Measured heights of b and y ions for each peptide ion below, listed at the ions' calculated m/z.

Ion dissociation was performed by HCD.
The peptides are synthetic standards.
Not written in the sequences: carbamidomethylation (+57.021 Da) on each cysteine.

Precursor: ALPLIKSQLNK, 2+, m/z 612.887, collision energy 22
* (185.13 3) b2
* (261.16 2) y2
* (395.27 2) b4
* (508.35 3) b5
* (520.83 100) y9(2+)
* (577.37 1) y10(2+)
* (589.33 5) y5
* (717.43 5) y6
* (830.51 4) y7
* (943.59 1) y8
* (1040.65 9) y9
* (1078.66 1) b10

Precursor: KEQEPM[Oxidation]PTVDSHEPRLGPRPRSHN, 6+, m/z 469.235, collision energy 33
* (133.06 11) y1
* (258.14 5) b2
* (270.12 3) y2
* (306.65 14) b5(2+)
* (380.17 1) b6(2+)
* (386.20 16) b3
* (429.58 100) y11(3+)
* (432.23 1) y7(2+)
* (460.74 3) y8(2+)
* (472.59 10) y12(3+)
* (479.22 4) b8(2+)
* (515.25 75) b4
* (518.28 16) y13(3+)
* (547.29 60) y14(3+)
* (585.63 45) y15(3+)
* (610.31 6) y5
* (612.30 8) b5
* (618.65 50) y16(3+)
* (643.86 10) y11(2+)
* (652.34 73) y17(3+)
* (684.69 10) y18(3+)
* (708.38 2) y12(2+)
* (877.94 1) y15(2+)

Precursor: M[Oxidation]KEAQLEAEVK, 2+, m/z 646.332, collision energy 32
* (147.11 44) y1
* (246.18 63) y2
* (276.14 50) b2
* (359.18 2) b6(2+)
* (375.22 13) y3
* (405.18 40) b3
* (423.70 10) b7(2+)
* (446.26 40) y4
* (459.22 11) b8(2+)
* (476.22 10) b4
* (523.74 5) b9(2+)
* (572.81 19) y10(2+)
* (575.30 26) y5
* (604.28 10) b5
* (688.39 35) y6
* (717.36 10) b6
* (816.45 26) y7
* (846.40 11) b7
* (887.48 85) y8
* (917.44 11) b8
* (1016.53 100) y9
* (1046.48 23) b9
* (1144.62 10) y10